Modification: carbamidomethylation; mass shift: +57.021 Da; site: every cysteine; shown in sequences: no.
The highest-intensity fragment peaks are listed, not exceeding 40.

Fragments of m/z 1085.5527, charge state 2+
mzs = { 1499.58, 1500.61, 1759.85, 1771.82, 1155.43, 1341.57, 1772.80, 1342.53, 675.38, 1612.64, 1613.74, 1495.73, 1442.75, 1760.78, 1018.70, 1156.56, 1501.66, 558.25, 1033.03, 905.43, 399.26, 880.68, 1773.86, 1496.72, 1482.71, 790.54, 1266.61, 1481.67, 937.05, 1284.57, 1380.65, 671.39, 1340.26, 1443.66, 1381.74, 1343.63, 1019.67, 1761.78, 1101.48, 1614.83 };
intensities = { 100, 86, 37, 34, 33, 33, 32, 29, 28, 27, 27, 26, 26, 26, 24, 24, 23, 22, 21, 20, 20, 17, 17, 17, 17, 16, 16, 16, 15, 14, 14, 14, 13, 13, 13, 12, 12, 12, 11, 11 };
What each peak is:
- y3, 399.26
- y5, 675.38
- y6, 790.54
- y7, 905.43
- y9, 1155.43
- y10, 1284.57
- y11, 1341.57
- y12, 1442.75
- y13, 1499.58
- y14, 1612.64
- y15, 1759.85
- y15++, 880.68
- y16++, 937.05
- b5, 558.25
- b6, 671.39
- b13, 1380.65
- b14, 1495.73
- b16, 1771.82
- y10-H2O, 1266.61
- y13-H2O, 1481.67
- y13-NH3, 1482.71
- y18-H2O++, 1033.03
- y9 M+1, 1156.56
- y11 M+1, 1342.53
- b13 M+1, 1381.74
- y12 M+1, 1443.66
- b14 M+1, 1496.72
- y13 M+1, 1500.61
- y14 M+1, 1613.74
- y15 M+1, 1760.78
- b16 M+1, 1772.80
Match: SPIIFIGTGEHIDDFEPFK[Label:13C(6)15N(2)] 99%
PTMs: a heavy SILAC label on K19 | Calculated monoisotopic mass: 2169.0874 Da | Precursor mass error: +1.6 ppm | Cleavages seen: 12 of 18 | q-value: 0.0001 | Neutral mass: 2169.091 Da | Residues the ladder does not order: S1-I3, H11-I12, F15-E16, P17-K19

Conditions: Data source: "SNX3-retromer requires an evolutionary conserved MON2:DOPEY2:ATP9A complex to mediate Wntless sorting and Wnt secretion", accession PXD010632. Sample organism: Homo sapiens. The protein sample was treated with trypsin for digestion. The mass spectrometer used was LTQ Orbitrap Velos, with CID as the fragmentation method. The fragment scans are low resolution (about ±0.5 m/z).